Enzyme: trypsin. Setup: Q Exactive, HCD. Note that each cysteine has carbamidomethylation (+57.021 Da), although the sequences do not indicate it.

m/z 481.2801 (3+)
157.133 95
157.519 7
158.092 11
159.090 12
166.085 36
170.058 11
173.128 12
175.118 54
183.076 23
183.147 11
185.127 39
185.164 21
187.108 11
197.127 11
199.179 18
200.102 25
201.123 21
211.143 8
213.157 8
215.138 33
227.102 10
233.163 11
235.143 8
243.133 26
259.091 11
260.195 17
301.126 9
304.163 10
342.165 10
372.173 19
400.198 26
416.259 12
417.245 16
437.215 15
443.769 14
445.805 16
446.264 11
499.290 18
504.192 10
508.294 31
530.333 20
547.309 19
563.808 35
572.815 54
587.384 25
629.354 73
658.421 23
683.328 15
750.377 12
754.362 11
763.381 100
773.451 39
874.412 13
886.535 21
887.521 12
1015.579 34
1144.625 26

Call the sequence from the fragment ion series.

The neutral mass of the precursor (m/z 481.2801, 3+) is 1440.818 Da.

Here is the y series, read from the C-terminus and starting from water plus a proton (19.018):
y1 175.118: +156.100 = R
y2 304.163: +129.045 = E
y3 417.245: +113.082 = L/I
y4 530.333: +113.088 = L/I
y5 658.421: +128.088 = K
y6 773.451: +115.030 = D
y7 886.535: +113.084 = L/I
y8 1015.579: +129.044 = E
y9 1144.625: +129.046 = E
What is left from the last y ion to MH+: 297.20 = a gap, not read here

Sequence with mass gaps: [297.20]EELDKLLER. L is written for L/I.

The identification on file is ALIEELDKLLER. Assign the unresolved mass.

ALI weighs 297.205, for the gap of 297.20.
Peptide mass: 1440.819 Da (calculated).

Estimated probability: 0.99
Fragment annotation:
157.133,a2
158.092,y1-NH3
175.118,y1
185.127,b2
215.138,internal IE-CO
243.133,internal IE
259.091,internal EE
304.163,y2
372.173,internal IEE
417.245,y3
443.769,y7^2
499.290,y8-H2O^2
508.294,y8^2
530.333,y4
563.808,y9-H2O^2
572.815,y9^2
629.354,y10^2
658.421,y5
773.451,y6
886.535,y7
1015.579,y8
1144.625,y9